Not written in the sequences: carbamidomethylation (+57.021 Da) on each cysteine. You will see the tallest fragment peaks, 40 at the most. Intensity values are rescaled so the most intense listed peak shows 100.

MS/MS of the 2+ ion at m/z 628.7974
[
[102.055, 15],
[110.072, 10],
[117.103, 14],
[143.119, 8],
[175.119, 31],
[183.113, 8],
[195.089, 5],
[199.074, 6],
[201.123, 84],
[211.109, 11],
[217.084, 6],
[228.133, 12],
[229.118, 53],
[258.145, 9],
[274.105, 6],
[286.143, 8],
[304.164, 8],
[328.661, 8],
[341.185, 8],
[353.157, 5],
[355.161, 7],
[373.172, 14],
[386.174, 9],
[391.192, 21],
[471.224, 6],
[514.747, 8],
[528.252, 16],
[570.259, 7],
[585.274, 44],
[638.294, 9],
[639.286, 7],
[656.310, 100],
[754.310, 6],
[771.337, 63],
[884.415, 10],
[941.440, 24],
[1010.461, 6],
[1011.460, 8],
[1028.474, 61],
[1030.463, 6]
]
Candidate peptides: {"VQ[+0.9840]SGLDAGHSER": "95%"}
Theoretical neutral mass: 1255.5793 Da | Mass error: +0.8 ppm | Cleavages seen: 10 of 11 | Precursor neutral mass: 1255.580 Da | Residues whose order the peaks leave open: V1-Q2
Ions assigned: 656.310 is y6 | 201.123 is a2 | 771.337 is y7 | 1028.474 is y10 | 229.118 is b2 | 585.274 is y5 | 175.119 is y1 | 941.440 is y9 | 391.192 is y3 | 528.252 is y4 | 102.055 is E immonium | 373.172 is b4 | 211.109 is b2-H2O | 110.072 is H immonium | 884.415 is y8 | 258.145 is int. SGL | 638.294 is y6-H2O | 386.174 is y7(2+) | 514.747 is y10(2+) | 1011.460 is y10-NH3 | 328.661 is y6(2+) | 304.164 is y2 | 570.259 is y11-H2O(2+) | 355.161 is b4-H2O | 639.286 is y6-NH3 | 471.224 is y9(2+) | 754.310 is y7-NH3 | 217.084 is int. Q[+0.9840]S | 274.105 is int. Q[+0.9840]SG | 1010.461 is y10-H2O | 353.157 is int. AGHS | 195.089 is int. GH

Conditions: Taxonomy: Mus musculus. Sample conditions: strain: C57BL/6J; material: retina; extract: global proteome (no glycan enrichment). Digestion protease: trypsin. Spectra were acquired by HCD fragmentation; the instrument was LTQ Orbitrap Velos.